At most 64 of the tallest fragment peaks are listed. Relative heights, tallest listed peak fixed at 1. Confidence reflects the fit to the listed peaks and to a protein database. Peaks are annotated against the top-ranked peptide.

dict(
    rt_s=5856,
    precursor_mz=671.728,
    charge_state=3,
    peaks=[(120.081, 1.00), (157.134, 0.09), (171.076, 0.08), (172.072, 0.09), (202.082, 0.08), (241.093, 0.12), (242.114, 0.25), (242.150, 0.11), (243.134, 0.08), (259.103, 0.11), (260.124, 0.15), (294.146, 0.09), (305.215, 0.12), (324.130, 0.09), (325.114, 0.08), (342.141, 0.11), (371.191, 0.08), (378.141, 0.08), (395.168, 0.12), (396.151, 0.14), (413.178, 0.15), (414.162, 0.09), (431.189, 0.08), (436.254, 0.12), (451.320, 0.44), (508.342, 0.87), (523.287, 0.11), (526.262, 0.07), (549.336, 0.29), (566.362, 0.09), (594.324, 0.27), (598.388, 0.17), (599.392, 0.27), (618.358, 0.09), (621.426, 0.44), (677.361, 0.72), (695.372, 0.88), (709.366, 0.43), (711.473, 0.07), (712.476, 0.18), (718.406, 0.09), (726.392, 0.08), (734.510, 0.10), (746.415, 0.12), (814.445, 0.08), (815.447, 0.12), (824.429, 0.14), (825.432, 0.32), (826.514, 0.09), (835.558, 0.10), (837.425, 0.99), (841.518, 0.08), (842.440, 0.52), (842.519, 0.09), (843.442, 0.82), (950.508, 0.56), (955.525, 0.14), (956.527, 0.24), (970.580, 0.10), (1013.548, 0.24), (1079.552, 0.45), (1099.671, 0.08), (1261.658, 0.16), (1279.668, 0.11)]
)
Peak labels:
- 451.320: y1
- 508.342: y2
- 621.426: y3
- 734.510: y4
- 835.558: y5
- 549.336: b2
- 709.366: b3
- 837.425: b4
- 950.508: b5
- 1079.552: b6
- 1279.668: b8
- 1261.658: b8-H2O
- 242.150: internal QL
- 243.134: internal LE
- 371.191: internal QLE
- 120.081: imm F
- 305.215: whole tag
Peptide call: (tmtpro)-PFC(cam)QLEVTLLGK(tmtpro)
Estimated confidence: 0.99
Also possible: n/a
Chemical formula: C80[13C]14H155N17[15N]4O24S | Monoisotopic mass: 2012.1626 Da | Bond coverage: 10 of 11 | Source protein: Cullin-5 (Cul5, Q9JJ31) | Protein positions: 110-121 | Species: Rattus norvegicus | Measured neutral mass: 2012.162 Da | Residues the ladder does not order: P1-F2

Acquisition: Derived from Rattus norvegicus. Digest: trypsin. Acquisition instrument: Q Exactive HF.